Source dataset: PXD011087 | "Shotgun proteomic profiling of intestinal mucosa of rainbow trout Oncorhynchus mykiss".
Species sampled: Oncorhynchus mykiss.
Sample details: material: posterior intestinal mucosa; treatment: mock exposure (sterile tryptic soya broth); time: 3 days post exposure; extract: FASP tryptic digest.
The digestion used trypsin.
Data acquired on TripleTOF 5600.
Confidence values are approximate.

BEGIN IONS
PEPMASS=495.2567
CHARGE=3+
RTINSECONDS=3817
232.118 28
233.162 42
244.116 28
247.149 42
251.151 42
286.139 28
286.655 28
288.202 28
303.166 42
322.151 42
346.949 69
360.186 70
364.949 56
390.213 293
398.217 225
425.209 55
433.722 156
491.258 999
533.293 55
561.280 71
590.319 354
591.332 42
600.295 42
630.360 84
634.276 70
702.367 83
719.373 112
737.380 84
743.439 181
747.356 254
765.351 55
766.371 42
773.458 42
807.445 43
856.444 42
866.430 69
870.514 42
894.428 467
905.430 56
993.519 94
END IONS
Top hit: FLHYWFVTSQR
P(correct): 99%
Theoretical neutral mass: 1482.7408 Da; Bonds covered: 6 of 10
Assignments: 233.162 is a2; 251.151 is internal-LH; 390.213 is y3; 398.217 is b3; 491.258 is y4; 561.280 is b4; 590.319 is y5; 600.295 is internal-LHYW; 634.276 is internal-HYWF; 719.373 is y6-H2O; 737.380 is y6; 747.356 is b5; 866.430 is a6; 894.428 is b6